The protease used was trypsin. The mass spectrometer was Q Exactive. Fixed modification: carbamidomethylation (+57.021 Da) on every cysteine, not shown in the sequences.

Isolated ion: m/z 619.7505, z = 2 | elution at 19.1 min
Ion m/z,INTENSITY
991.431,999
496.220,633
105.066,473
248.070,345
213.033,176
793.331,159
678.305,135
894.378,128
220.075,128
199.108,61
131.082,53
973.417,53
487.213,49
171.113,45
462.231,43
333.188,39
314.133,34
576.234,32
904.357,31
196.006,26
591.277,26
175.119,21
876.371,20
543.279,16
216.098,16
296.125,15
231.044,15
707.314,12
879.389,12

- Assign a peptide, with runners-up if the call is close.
  #1 SCPTDSEESAR [0.99]

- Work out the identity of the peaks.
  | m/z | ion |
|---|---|
| 171.113 | PT-CO internal |
| 175.119 | y_1 |
| 199.108 | PT internal |
| 220.075 | a_2 |
| 248.070 | b_2 |
| 296.125 | PTD-H2O internal |
| 314.133 | PTD internal |
| 333.188 | y_3 |
| 462.231 | y_4 |
| 487.213 | y_9-H2O^2 |
| 496.220 | y_9^2 |
| 576.234 | y_10^2 |
| 591.277 | y_5 |
| 678.305 | y_6 |
| 793.331 | y_7 |
| 876.371 | y_8-H2O |
| 894.378 | y_8 |
| 973.417 | y_9-H2O |
| 991.431 | y_9 |

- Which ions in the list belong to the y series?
  y1, y3, y4, y5, y6, y7, y8, y9 and y10.

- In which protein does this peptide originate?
  Biotin-acetyl-CoA-carboxylase ligase (TGVEG_289760, V4ZNA0), residues 790 to 800; the same sequence is also encoded elsewhere (other genes: 1).

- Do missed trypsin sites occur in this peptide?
  Missed sites: 0.